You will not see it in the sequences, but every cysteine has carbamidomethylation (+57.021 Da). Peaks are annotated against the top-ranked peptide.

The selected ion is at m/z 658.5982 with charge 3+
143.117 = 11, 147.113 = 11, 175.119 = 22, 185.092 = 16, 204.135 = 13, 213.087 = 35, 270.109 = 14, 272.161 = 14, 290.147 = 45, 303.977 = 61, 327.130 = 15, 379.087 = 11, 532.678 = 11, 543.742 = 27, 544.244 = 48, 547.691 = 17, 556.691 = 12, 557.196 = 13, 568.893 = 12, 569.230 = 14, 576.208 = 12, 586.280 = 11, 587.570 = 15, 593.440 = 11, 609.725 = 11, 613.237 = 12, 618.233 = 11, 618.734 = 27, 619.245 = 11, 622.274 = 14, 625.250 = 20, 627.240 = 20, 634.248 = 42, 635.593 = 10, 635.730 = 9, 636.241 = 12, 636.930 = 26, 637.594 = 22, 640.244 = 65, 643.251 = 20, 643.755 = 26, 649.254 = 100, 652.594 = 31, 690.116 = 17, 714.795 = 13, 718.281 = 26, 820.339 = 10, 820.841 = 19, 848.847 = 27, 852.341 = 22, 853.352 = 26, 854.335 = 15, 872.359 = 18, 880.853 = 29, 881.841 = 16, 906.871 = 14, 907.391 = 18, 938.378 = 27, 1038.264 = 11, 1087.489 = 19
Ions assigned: none made
Match: no peptide assigned
Neutral mass: 1972.773 Da

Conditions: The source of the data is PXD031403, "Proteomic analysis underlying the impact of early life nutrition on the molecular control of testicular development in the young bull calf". Derived from Bos taurus. The sample: material: testes parenchyma. Proteins were subjected to digestion with trypsin. Tandem mass spectra were obtained on Q Exactive by means of HCD fragmentation.